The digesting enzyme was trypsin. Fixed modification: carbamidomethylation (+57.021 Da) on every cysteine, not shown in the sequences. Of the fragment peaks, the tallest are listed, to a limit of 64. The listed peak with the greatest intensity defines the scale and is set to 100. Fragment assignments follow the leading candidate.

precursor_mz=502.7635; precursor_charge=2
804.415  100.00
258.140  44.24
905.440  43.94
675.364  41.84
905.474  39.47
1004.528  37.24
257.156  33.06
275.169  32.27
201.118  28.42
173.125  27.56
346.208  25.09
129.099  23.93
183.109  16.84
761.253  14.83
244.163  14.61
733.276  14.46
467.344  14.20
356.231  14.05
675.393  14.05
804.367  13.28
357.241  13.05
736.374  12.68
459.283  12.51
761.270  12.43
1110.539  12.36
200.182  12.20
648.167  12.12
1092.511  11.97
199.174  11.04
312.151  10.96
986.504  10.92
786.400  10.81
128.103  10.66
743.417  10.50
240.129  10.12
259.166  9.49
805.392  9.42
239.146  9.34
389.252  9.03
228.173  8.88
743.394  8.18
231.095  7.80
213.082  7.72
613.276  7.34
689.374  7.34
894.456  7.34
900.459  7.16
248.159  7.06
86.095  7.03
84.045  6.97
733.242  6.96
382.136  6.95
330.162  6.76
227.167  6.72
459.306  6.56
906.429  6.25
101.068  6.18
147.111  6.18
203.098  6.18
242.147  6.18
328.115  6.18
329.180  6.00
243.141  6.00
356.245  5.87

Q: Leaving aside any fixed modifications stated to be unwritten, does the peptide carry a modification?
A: None.

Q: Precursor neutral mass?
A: By the relation M = (m/z − 1.00728) × 2, M is 1003.512 Da.

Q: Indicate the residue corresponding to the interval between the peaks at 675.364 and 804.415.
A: Peak-to-peak difference 129.051; matches glutamate (E), residue mass 129.043.

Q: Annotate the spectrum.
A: 147.111 y1+; 275.169 y2+; 346.208 y3+; 675.364 y6+; 804.415 y7+; 905.474 y8+; 330.162 b3+; 258.140 y2-NH3+; 329.180 y3-NH3+; 786.400 y7-H2O+; 312.151 b3-H2O+; 1004.528 parent+; 84.045 imm E-H2O; 86.095 imm L/I

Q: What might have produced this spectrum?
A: {"VTESELAQK": "99%"}

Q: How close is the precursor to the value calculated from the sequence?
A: Calculation gives m/z 502.7666, hence an error of -6.1 ppm.